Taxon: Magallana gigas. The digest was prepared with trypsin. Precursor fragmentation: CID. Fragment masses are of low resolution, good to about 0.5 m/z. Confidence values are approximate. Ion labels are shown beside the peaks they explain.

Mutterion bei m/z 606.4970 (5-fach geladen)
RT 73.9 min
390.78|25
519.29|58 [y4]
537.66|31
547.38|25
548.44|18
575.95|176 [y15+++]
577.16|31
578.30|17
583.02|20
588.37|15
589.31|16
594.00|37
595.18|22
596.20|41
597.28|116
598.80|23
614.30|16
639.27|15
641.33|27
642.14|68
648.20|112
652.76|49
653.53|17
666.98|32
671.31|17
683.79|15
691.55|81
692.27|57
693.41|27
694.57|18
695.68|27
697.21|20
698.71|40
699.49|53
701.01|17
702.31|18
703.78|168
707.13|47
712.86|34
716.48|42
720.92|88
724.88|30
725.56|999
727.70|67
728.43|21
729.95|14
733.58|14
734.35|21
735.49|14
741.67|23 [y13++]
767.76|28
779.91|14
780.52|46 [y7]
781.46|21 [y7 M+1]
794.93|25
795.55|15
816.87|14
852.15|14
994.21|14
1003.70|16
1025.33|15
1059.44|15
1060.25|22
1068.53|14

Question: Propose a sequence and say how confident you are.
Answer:
* MSEQLLKDEDDDKSIWDSISSSFKPK | 99%

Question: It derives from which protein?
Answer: UDP-glucose:glycoprotein glucosyltransferase 1 (A0A8W8IXA6), residues 1197 to 1222; the same sequence is also encoded elsewhere (other genes: 1).

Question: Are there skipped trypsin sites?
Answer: The peptide has 2, after K7 and K13.